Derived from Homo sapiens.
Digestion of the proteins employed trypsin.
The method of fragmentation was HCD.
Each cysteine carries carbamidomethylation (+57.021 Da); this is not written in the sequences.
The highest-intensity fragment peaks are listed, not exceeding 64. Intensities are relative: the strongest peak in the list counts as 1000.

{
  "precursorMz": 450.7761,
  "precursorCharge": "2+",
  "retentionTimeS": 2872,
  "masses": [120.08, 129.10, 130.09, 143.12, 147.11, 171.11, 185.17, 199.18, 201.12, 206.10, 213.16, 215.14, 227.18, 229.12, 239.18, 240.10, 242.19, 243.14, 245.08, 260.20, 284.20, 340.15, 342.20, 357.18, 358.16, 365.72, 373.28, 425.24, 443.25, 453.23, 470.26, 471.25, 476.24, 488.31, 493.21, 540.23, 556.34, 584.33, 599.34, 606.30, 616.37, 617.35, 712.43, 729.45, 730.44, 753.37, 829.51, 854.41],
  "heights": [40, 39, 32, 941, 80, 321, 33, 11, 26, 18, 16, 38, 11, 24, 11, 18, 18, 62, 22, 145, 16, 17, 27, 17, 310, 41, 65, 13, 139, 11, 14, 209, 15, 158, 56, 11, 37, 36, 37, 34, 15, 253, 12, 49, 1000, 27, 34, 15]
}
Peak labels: y(1) +K (147.11), y(2) +I (260.20), y(3) +I (373.28), y(4) +D (488.31), y(5) +Q[Deamidated] (617.35), y(6) +L (730.44), y(6)^2+ (365.72), y(7) +V (829.51), b(2) +AV (171.11), b(3) +L (284.20), y(1)-18 (129.10), y(1)-17 (130.09), y(2)-18 (242.19), y(5)-18 (599.34), y(6)-18 (712.43), a(2) (143.12), internal-VL-28 (185.17), internal-II-28 (199.18), internal-DI-28 (201.12), internal-VL (213.16), internal-LQ[Deamidated]-28 (215.14), internal-II (227.18), internal-DI (229.12), internal-LQ[Deamidated] (243.14), internal-Q[Deamidated]D (245.08), internal-VLQ[Deamidated] (342.20), internal-LQ[Deamidated]D (358.16), internal-LQ[Deamidated]DI (471.25)
Assignment: AVLQ[Deamidated]DIIK
Conf.: firm
PTMs: deamidation on Q4 | Calculated monoisotopic mass: 899.5328 Da | Precursor mass error: +5.4 ppm | Share of listed intensity explained: 87% | Backbone bonds with an ion: 7 of 7 | Taxon: Homo sapiens